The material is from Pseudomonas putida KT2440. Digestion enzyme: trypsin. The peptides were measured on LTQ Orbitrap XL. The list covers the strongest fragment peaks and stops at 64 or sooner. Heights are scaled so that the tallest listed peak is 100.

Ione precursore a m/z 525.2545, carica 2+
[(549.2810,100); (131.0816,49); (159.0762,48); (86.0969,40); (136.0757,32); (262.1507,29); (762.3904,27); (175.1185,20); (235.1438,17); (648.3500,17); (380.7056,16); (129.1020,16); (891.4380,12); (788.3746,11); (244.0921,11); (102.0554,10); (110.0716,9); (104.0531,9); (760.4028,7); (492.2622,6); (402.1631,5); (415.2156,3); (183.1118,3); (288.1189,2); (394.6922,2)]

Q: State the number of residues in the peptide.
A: It has 10 residues.

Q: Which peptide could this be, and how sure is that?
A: SAENVGSVMR
Chance of being right: 99%

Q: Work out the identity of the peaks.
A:
102.06: imm(E)
104.05: imm(M)
131.08: a2
159.08: b2
175.12: y1
244.09: internal EN
288.12: b3
402.16: b4
492.26: y4
549.28: y5
648.35: y6
762.39: y7
891.44: y8